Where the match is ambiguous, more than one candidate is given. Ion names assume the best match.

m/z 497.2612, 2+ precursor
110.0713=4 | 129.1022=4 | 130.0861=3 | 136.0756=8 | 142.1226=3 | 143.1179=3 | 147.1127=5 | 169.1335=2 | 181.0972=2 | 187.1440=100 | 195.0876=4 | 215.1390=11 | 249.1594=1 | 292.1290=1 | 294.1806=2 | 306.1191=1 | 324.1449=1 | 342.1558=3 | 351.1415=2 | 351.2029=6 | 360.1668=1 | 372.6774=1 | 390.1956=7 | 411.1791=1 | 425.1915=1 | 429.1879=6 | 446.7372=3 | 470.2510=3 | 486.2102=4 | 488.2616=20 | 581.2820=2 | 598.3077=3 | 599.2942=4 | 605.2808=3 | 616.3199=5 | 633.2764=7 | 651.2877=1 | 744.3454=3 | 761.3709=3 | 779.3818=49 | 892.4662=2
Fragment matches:
ion	m/z
y1	147.11
y2	294.18
y3	351.20
y4	488.26
y5	616.32
y6	779.38
y6^2	390.20
y7	892.47
y7^2	446.74
b2	215.14
y1-H2O	129.10
y1-NH3	130.09
y4-H2O	470.25
y5-NH3	599.29
a2	187.14
internal-HG	195.09
internal-YQ	292.13
internal-HGF	342.16
internal-YQH	429.19
internal-YQHG	486.21
Imm-H	110.07
Imm-Y	136.08
Peptide matches:
1) TIYQHGFK (0.99)
Theoretical neutral mass: 992.5080 Da
Share of listed intensity explained: 86%
Backbone bonds with an ion: 7 of 7
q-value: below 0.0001
Residues whose order the peaks leave open: none

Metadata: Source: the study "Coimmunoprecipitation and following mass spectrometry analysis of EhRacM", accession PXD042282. Source organism: Entamoeba histolytica HM-1:IMSS. The sample: strain: HM-1:IMSS; material: trophozoites; genotype: HA-EhRacM overexpression; treatment: DSP crosslinking; medium: BIS medium; extract: anti-HA co-immunoprecipitation eluate. The digest was prepared with trypsin. Measured on Orbitrap Fusion Lumos.